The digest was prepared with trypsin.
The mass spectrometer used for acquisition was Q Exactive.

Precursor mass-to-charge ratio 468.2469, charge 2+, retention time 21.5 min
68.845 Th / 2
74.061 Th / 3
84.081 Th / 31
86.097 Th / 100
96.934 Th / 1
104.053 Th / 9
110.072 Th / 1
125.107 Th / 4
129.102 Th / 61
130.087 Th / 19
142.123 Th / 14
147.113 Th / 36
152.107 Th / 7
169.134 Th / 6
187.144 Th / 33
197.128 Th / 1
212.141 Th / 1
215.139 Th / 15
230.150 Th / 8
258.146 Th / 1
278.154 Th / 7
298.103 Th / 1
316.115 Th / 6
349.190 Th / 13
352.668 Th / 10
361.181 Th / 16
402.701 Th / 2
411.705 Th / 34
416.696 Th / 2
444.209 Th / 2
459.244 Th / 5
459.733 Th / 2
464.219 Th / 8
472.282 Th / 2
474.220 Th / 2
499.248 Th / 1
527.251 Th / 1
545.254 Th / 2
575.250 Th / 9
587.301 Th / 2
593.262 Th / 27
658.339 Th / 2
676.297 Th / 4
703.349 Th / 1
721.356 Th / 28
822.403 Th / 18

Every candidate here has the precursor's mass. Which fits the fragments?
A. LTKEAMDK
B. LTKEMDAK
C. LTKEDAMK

LTKEDAMK, labeled C. Matching b and y ions: 9 for A, 9 for B and 13 for C.

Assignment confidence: 99%
Annotated peaks: 74.061 T immonium; 84.081 K-NH3 immonium; 86.097 L/I immonium; 104.053 M immonium; 129.102 y1-H2O; 130.087 y1-NH3; 147.113 y1; 187.144 a2; 197.128 b2-H2O; 212.141 internal-TK-H2O; 215.139 b2; 230.150 internal-TK; 258.146 internal-KE; 278.154 y2; 298.103 internal-EDA-H2O; 316.115 internal-EDA; 349.190 y3; 352.668 y6-NH3^2; 361.181 y6^2; 402.701 y7-H2O^2; 411.705 y7^2; 444.209 internal-KEDA; 459.244 precursor-H2O^2; 459.733 precursor-NH3^2; 464.219 y4; 472.282 b4; 474.220 internal-TKED; 575.250 y5-H2O; 587.301 b5; 593.262 y5; 658.339 b6; 703.349 y6-H2O; 721.356 y6; 822.403 y7